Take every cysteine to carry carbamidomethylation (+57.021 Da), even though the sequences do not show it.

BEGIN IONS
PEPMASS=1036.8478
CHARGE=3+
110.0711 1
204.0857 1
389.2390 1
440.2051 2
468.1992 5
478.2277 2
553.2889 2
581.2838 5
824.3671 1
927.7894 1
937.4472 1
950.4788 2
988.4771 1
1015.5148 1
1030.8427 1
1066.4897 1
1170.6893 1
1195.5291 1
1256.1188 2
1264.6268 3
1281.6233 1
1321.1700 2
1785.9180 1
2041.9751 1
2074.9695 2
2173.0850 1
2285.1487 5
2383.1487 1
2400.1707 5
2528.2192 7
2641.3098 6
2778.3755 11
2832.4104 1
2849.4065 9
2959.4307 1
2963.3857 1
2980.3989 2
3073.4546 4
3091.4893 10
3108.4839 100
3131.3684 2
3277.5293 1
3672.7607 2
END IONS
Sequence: MQAHIQDLEEQLDEEEGARQKLQLEK
Probability: 0.90
Other contenders: none in contention
PTMs: none | Elemental formula: C130H214N38O48S | Precursor mass error: +0.7 ppm | Share of listed intensity explained: 37% | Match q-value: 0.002 | Protein: Myosin-10 (MYH10, P35580) | Position in protein: 948-973 | Organism: Homo sapiens
Explained peaks: [(2778.3755, "y23+"), (2849.4065, "y24+"), (2528.2192, "y21+"), (2641.3098, "y22+"), (2285.1487, "y19+"), (581.2838, "b5+"), (468.1992, "b4+"), (2400.1707, "y20+"), (1264.6268, "y21++"), (1321.1700, "y22++"), (950.4788, "y24+++"), (440.2051, "a4+"), (553.2889, "a5+"), (1256.1188, "y21-NH3++"), (2832.4104, "y24-NH3+"), (937.4472, "b8+"), (1066.4897, "b9+"), (1170.6893, "y10+"), (824.3671, "b7+"), (110.0711, "imm H"), (1030.8427, "prec-H2O+++"), (389.2390, "y3+"), (1785.9180, "y15+"), (2959.4307, "y25-H2O+"), (1195.5291, "b10+"), (2383.1487, "y20-NH3+")]

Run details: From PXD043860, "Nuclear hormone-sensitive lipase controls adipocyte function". The sample material stems from Homo sapiens. The enzyme used for digestion was trypsin. MS instrument: Q Exactive. Multiply charged fragments may be listed at their singly charged m/z, since the data were charge-deconvoluted.